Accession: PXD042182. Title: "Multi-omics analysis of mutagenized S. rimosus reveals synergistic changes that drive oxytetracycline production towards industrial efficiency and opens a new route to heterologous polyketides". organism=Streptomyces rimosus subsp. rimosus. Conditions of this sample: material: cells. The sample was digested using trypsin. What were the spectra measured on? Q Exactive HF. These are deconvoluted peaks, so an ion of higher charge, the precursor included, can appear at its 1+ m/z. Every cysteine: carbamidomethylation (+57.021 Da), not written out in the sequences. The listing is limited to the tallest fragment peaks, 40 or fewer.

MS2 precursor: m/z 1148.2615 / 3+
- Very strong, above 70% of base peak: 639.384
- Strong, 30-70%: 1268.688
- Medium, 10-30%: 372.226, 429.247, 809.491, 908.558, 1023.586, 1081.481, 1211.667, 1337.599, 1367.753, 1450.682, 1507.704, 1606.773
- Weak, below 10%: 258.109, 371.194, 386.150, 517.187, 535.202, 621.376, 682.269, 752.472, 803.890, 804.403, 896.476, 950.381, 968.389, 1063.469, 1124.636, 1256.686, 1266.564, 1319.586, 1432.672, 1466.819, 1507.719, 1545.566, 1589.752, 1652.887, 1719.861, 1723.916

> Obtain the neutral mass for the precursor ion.
Multiplying (m/z − 1.00728) by 3 gives a neutral mass of 3441.763 Da.

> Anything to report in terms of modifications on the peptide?
No modifications to list.

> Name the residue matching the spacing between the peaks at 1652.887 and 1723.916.
The residue matching the gap of 71.029 is alanine (A), residue mass 71.037.

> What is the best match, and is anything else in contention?
SMGGAMFGTQIGQALGVLAGEVVGSTDVGLPLGPAGK
Confidence: high, 99%

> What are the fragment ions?
258.109 -> internal AGE, 371.194 -> internal LAGE, 372.226 -> y4, 386.150 -> b5-H2O, 429.247 -> y5, 517.187 -> b6-H2O, 535.202 -> b6, 639.384 -> y7, 682.269 -> b7, 752.472 -> y8, 809.491 -> y9, 908.558 -> y10, 950.381 -> b10-H2O, 968.389 -> b10, 1023.586 -> y11, 1063.469 -> b11-H2O, 1081.481 -> b11, 1124.636 -> y12, 1211.667 -> y13, 1266.564 -> b13, 1268.688 -> y14, 1319.586 -> b14-H2O, 1337.599 -> b14, 1367.753 -> y15, 1432.672 -> b15-H2O, 1450.682 -> b15, 1466.819 -> y16, 1507.704 -> b16, 1589.752 -> b17-NH3, 1606.773 -> b17, 1652.887 -> y18, 1719.861 -> b18, 1723.916 -> y19

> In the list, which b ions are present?
b6, b7, b10, b11, b13, b14, b15, b16, b17 and b18.